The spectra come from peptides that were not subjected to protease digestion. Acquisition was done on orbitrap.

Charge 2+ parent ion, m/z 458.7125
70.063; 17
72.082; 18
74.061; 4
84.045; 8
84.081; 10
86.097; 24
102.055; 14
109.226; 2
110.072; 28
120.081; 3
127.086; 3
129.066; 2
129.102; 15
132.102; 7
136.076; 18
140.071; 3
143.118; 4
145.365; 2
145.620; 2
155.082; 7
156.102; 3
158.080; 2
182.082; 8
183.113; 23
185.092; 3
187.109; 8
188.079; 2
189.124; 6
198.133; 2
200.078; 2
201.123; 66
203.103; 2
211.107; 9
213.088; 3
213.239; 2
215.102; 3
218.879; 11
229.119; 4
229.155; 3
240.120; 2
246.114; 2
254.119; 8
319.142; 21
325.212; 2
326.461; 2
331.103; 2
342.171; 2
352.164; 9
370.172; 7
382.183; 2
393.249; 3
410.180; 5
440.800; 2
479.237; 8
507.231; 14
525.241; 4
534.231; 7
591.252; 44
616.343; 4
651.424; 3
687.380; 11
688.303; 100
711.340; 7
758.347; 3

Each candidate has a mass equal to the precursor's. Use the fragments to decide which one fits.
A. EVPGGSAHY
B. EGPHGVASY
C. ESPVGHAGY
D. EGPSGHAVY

Answer: A
The b and y ions that match come to 6 for A, 1 for B, 1 for C and 1 for D.

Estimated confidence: 98%
Peak annotations: y1 182.082, y2 319.142, y5 534.231, y6 591.252, y7 688.303, b2 229.119, b2-H2O 211.107, a1 102.055, a2 201.123, internal-PG-CO 127.086, internal-PG 155.082, internal-PGGSA 370.172, internal-PGGSAH 507.231, immonium V 72.082, immonium E-H2O 84.045, immonium H 110.072, immonium Y 136.076